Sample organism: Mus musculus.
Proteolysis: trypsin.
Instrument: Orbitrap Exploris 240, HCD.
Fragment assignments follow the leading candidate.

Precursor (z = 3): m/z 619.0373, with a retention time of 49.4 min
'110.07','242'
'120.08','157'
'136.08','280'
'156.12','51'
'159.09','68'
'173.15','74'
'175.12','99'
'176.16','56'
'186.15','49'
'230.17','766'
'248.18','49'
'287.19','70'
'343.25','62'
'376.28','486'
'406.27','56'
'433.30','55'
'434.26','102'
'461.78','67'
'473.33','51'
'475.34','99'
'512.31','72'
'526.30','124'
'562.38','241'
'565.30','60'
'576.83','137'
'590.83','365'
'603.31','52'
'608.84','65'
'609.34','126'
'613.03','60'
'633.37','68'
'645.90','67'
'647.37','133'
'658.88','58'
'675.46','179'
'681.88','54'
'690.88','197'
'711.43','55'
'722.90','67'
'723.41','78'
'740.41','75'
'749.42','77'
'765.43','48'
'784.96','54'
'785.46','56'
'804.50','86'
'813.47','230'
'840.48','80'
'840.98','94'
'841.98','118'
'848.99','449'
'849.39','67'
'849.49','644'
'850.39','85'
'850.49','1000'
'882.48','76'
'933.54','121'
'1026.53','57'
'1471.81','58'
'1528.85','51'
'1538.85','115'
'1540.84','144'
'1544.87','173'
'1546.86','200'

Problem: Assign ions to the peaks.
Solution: 376.28 (y1+ +K[TMT6plex]); 475.34 (y2+ +V); 562.38 (y3+ +S); 675.46 (y4+ +L); 804.50 (y5+ +E); 933.54 (y6+ +E); 645.90 (y7++ +K[TMT6plex]); 711.43 (y8++ +M); 784.96 (y9++ +F); 287.19 (b1+ +[TMT6plex]-G); 434.26 (b2+ +F); 565.30 (b3+ +M); 461.78 (b4++ +K[TMT6plex]); 526.30 (b5++ +E); 590.83 (b6++ +E); 647.37 (b7++ +L); 690.88 (b8++ +S); 740.41 (b9++ +V); 681.88 (b8-H2O++); 406.27 (a2+); 613.03 (prec-H2O+++); 120.08 (imm. F); 230.17 (intact tag); 785.46 (y9++ 13C)

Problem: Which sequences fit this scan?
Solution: [TMT6plex]-GFMK[TMT6plex]EELSVK[TMT6plex] (99%)

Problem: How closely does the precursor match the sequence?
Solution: The expected m/z is 619.0371, making the error +0.4 ppm.